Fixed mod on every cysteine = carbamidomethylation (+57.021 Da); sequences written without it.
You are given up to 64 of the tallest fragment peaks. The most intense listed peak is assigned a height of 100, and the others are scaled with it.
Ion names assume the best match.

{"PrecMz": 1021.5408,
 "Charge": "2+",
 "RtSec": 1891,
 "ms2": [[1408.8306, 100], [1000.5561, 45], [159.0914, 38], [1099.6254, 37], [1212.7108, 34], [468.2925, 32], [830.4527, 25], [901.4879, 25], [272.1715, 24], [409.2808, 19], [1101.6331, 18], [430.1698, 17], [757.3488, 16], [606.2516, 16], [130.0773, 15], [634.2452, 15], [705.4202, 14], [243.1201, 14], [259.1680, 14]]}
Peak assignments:
  272.1715 y2 +PR
  468.2925 y4 +PV
  830.4527 y7 +NFT
  901.4879 y8 +A
  1000.5561 y9 +V
  1099.6254 y10 +V
  1212.7108 y11 +L
  1408.8306 y13 +PV
  634.2452 b6
  430.1698 b4-H2O
  606.2516 a6
  409.2808 internal PVLV
  159.0914 imm W
Top hit: WSSSGEPVLVVANFTPVPR
Probability: 90%
Modified residues: none | Backbone bonds with an ion: 8 of 18 | Neutral mass: 2041.067 Da | Stretches of unproven order: W1-E6, P7-V8, N13-T15, P16-V17, P18-R19

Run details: Recorded for this sample: material: biological traces on historical clothing; extract: SDS-PAGE single band, trypsin digest. Protein cleavage by trypsin. Note that the instrument was Orbitrap Astral.